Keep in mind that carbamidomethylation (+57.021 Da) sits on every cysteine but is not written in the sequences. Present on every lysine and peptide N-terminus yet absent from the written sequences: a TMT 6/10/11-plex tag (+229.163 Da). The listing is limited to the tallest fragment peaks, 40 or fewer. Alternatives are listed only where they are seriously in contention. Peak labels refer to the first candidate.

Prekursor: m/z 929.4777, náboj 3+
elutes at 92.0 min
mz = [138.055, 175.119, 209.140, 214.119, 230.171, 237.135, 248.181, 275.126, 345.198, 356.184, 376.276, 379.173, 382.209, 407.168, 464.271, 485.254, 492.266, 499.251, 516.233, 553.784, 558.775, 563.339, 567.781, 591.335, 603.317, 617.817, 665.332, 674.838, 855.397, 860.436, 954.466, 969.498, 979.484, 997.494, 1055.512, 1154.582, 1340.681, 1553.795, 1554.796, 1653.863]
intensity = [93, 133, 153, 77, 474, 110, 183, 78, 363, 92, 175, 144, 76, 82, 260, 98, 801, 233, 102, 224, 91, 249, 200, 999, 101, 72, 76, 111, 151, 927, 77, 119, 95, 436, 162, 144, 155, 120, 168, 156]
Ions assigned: 175.119 -> y1; 209.140 -> int(HV-CO); 214.119 -> int(VN); 230.171 -> cleaved tag; 237.135 -> int(HV); 275.126 -> int(HH); 345.198 -> b1; 407.168 -> int(PGDH); 464.271 -> a2; 492.266 -> b2; 499.251 -> b7²⁺; 558.775 -> b8-H2O²⁺; 563.339 -> a3; 567.781 -> b8²⁺; 591.335 -> b3; 665.332 -> b10-H2O²⁺; 855.397 -> y8; 860.436 -> b6; 954.466 -> y9; 969.498 -> a7; 979.484 -> b7-H2O; 997.494 -> b7; 1055.512 -> y10; 1154.582 -> y11; 1340.681 -> y13; 1553.795 -> y15; 1554.796 -> y15 13C
Sequences that fit:
#1 DFVPGDHHVNVSVVTVSFSSSQGR 99%
Modified residues: only the fixed ones
Formula: C119[13C]4H189N34[15N]O39
Theoretical neutral mass: 2785.3986 Da
Mass error: +4.5 ppm
Bonds covered: 13 of 23
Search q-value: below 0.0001
Source protein: Isoform 10 of Myelin basic protein (Mbp, P04370-10)
Location: 104-127
Order taken from the database: P4-D6, N10-V11, S12-V13, S17-G23

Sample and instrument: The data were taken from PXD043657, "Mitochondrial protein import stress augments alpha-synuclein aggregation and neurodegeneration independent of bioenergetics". Origin (species): Mus musculus. The sample: material: spinal cord, Triton X-100 insoluble fraction; extract: 0.5% Triton X-100 insoluble fraction. enzyme=trypsin. Instrument = Orbitrap Fusion Lumos.